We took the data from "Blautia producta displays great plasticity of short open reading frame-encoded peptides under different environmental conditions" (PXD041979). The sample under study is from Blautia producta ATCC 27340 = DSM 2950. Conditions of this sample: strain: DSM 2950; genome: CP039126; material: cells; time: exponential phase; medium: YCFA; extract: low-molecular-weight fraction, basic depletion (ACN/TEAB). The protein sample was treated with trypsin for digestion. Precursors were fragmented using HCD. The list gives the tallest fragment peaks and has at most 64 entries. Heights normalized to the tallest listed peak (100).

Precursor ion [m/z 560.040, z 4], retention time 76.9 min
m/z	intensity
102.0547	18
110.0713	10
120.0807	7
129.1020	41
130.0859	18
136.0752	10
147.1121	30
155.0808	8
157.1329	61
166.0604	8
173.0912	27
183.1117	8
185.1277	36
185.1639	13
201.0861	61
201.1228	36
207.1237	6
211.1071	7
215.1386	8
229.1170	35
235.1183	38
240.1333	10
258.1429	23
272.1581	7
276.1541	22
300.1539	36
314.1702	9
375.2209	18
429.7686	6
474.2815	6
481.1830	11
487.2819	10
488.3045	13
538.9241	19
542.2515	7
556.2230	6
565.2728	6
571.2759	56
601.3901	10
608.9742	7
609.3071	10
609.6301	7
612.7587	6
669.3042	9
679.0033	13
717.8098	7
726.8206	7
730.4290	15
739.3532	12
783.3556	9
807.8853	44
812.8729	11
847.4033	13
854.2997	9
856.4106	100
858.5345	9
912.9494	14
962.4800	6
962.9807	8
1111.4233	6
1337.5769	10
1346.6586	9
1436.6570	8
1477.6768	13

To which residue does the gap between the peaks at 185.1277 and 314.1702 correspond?
The spacing comes out at 129.0425. That corresponds to glutamate (E), residue mass 129.0426.

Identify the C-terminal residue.
Lysine (K).

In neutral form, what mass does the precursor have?
2236.131 Da = 4 × (m/z − 1.00728).

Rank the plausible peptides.
LAEVLPHMDEEDKEILVEK
Posterior probability: 0.99

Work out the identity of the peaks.
imm. E at 102.0547, imm. H at 110.0713, y1-18 at 129.1020, y1-17 at 130.0859, y1 at 147.1121, a2 at 157.1329, internal AE-28 at 173.0912, b2 at 185.1277, internal AE at 201.0861, internal EV-28 at 201.1228, internal PH-28 at 207.1237, internal EV-18 at 211.1071, internal EV at 229.1170, internal PH at 235.1183, y2-18 at 258.1429, y2 at 276.1541, internal AEV at 300.1539, b3 at 314.1702, y3 at 375.2209, y7^2+ at 429.7686, internal PHMD at 481.1830, y8^2+ at 487.2819, y4 at 488.3045, y13^3+ at 538.9241, y14^3+ at 571.2759, y5 at 601.3901, y15^3+ at 608.9742, y15^3+ M+1 at 609.3071, y6 at 730.4290, y12^2+ at 739.3532, y13^2+ at 807.8853, y14-18^2+ at 847.4033, y14^2+ at 856.4106, y7 at 858.5345, y15^2+ at 912.9494, y16^2+ at 962.4800, y16^2+ M+1 at 962.9807, y11 at 1346.6586